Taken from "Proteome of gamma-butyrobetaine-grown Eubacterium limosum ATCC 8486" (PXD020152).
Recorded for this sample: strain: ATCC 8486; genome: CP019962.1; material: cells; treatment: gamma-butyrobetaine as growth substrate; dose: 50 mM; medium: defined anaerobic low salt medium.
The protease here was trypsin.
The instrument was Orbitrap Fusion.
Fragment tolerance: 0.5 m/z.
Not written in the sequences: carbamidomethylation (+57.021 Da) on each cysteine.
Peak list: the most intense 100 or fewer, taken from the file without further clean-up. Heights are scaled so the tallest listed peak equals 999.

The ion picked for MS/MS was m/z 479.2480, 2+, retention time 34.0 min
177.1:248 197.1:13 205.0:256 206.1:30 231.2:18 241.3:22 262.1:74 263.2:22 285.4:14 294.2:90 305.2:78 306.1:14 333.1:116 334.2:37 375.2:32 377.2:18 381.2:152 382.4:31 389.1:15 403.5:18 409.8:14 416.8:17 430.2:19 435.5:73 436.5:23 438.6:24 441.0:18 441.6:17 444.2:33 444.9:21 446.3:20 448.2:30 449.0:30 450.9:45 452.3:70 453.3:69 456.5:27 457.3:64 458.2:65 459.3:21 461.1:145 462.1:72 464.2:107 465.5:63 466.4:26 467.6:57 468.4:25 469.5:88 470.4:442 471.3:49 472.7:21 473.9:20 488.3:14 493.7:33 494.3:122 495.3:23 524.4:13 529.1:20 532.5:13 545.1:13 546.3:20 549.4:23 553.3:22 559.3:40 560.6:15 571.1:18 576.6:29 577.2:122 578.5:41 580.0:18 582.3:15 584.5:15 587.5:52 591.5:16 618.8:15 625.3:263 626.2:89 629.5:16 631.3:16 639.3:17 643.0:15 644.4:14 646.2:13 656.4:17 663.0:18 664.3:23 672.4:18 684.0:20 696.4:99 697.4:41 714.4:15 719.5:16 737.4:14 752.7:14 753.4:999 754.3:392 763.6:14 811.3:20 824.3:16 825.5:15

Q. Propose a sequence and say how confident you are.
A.
#1 GFGAMISFK - very high, 99%

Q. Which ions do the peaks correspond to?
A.
a2+	177.1
b2+	205.0
b3+	262.1
y2+	294.2
b4+	333.1
y3+	381.2
y3+ 13C	382.4
b5+	464.2
precursor-H2O++	470.4
y4+	494.3
y4+ 13C	495.3
b6-H2O+	559.3
b6+	577.2
y5+	625.3
y5+ 13C	626.2
b7+	664.3
y6+	696.4
y6+ 13C	697.4
y7+	753.4
y7+ 13C	754.3

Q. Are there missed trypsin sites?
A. None.

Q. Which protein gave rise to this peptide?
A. Cystathionine gamma-synthase (B2M23_08265, A0AAC9QTQ4), residues 292 to 300 (shared; other genes: 1).

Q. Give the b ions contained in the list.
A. b2, b3, b4, b5, b6 and b7.

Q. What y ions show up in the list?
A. y2, y3, y4, y5, y6 and y7.